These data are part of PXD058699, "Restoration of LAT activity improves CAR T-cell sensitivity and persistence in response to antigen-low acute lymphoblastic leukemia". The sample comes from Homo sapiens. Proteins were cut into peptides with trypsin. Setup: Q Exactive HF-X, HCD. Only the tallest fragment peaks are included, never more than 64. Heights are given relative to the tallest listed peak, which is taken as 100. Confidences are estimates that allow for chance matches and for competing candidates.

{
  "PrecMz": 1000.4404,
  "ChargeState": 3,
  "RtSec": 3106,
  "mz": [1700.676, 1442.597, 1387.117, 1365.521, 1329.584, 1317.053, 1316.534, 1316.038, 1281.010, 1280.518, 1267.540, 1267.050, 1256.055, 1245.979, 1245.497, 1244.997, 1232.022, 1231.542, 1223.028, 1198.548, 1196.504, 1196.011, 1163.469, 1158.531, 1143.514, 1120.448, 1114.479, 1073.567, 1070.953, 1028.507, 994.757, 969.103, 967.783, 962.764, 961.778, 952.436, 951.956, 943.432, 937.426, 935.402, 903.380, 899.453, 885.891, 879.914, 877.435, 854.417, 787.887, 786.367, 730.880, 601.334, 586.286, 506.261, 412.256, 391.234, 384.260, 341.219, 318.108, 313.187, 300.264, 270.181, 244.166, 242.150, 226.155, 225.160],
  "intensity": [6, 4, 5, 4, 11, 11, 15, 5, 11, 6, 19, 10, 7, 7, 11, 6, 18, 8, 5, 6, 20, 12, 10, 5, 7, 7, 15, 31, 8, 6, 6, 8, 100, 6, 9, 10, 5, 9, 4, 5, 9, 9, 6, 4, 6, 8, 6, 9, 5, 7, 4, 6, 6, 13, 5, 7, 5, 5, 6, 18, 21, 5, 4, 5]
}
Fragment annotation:
y2 +PK	244.17
y3 +F	391.23
y4 +D	506.26
y7 +KQD	877.44
y9 +PV	1073.57
y10(2+) +K	601.33
y13(2+) +DEE	787.89
b6	586.29
b8 +AE	786.37
b9 +L	899.45
b10 +E	1028.51
b11 +D	1143.51
y2-H2O	226.16
y15-H3PO4(2+)	879.91
y16-H3PO4(2+)	937.43
y19-NH3(2+)	1163.47
y20-H3PO4(2+)	1158.53
y25-H3PO4(2+)	1387.12
b14-H3PO4	1442.60
b16-H3PO4	1700.68
b22-H3PO4(2+)	1198.55
b23-H3PO4(2+)	1256.06
b24-H3PO4(2+)	1329.58
p-H3PO4(3+)	967.78
p-NH3(3+)	994.76
Call: KGAAEEAELEDS[+79.9663]DDEEKPVKQDDFPK
Conf.: firm, 99%
Modified residues: phosphorylation on S12; Chemical formula: C123H192N31O54P; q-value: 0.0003; Protein: Tuftelin-interacting protein 11 (TFIP11, Q9UBB9); Protein positions: 87-112; Species: Homo sapiens